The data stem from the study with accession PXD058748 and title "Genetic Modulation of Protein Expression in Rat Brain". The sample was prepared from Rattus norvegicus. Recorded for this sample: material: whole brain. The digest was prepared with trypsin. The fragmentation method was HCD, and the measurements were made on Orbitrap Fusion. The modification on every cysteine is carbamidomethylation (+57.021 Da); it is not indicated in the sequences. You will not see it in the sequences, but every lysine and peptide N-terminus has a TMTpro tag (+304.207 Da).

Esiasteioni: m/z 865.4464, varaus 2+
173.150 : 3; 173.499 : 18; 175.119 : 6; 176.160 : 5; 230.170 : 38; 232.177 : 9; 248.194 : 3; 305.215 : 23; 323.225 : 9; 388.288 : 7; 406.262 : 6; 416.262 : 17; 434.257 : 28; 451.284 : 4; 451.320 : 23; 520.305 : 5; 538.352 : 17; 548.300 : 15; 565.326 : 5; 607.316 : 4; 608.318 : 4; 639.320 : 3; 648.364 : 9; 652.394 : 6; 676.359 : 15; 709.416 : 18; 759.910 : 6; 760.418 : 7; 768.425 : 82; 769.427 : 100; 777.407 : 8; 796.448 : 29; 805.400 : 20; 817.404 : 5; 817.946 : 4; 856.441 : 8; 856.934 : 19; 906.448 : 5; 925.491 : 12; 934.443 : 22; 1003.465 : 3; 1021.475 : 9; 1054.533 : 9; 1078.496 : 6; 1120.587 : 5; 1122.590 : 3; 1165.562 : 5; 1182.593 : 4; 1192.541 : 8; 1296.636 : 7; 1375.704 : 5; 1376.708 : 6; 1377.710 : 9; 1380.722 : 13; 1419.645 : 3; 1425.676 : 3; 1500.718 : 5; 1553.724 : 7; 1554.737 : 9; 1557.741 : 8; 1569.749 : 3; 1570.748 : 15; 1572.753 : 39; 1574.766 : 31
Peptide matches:
#1 ENQEESGNSK: firm
Modifications: only the fixed ones
Chemical formula: C58[13C]14H118N16[15N]4O28
Calculated monoisotopic mass: 1728.8776 Da
Mass error: +0.4 ppm
Backbone bonds with an ion: 9 of 9
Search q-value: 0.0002
From protein: Ermin (Ermn, Q5RJL0)
Location: 55-64
Taxon: Rattus norvegicus
Observed mass: 1728.878 Da
What each peak is:
- y5, 796.448
- b1, 434.257
- tag ion, 305.215
- y1, 451.320
- b5, 934.443
- b4, 805.400
- precursor-NH3^2, 856.934
- y4, 709.416
- y2, 538.352
- b2, 548.300
- b3, 676.359
- y6, 925.491
- y7, 1054.533
- b6, 1021.475
- a3, 648.364
- precursor-H2O^2, 856.441
- b8, 1192.541
- a4, 777.407
- y9, 1296.636
- y3, 652.394
- b7, 1078.496
- a1, 406.262
- a5, 906.448
- a2, 520.305
- y8-NH3, 1165.562
- y8, 1182.593
- b6-H2O, 1003.465